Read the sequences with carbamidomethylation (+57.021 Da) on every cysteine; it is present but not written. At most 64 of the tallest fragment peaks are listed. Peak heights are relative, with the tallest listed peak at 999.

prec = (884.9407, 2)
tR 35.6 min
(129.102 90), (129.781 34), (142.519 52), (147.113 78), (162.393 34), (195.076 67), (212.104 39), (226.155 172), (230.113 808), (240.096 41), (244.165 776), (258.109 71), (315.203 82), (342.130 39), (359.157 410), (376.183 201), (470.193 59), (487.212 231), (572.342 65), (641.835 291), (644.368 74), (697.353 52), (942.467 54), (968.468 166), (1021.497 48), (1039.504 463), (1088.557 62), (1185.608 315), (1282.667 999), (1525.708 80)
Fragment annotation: 129.102 [y1-H2O], 147.113 [y1], 212.104 [b2-H2O], 226.155 [y2-H2O], 230.113 [b2], 240.096 [internal QE-H2O], 244.165 [y2], 258.109 [internal QE], 315.203 [y3], 342.130 [b3-NH3], 359.157 [b3], 470.193 [b4-NH3], 487.212 [b4], 572.342 [y6], 641.835 [y13++], 697.353 [y14-NH3++], 1088.557 [y11], 1185.608 [y12], 1282.667 [y13], 1525.708 [b15]
Proposed peptides:
#1 TQEQPPGSKEDSVAAPK [0.99]
Precursor error: +1.7 ppm
Bonds covered: 9 of 16
Species: Mus musculus
Residues whose order the peaks leave open: T1-Q2, G7-D11, S12-A14

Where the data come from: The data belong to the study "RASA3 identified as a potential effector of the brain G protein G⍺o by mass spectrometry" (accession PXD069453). The sample analysed here came from Mus musculus. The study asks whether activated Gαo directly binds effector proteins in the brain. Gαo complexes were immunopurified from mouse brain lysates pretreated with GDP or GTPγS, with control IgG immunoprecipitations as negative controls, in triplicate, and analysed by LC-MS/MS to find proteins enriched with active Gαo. Recorded for this sample: material: whole brain lysate immunoprecipitate; treatment: control IgG IP; extract: gel plug in-gel tryptic digest. Enzyme used for proteolysis: trypsin. For these measurements the instrument was Q Exactive Plus and fragmentation was done by HCD.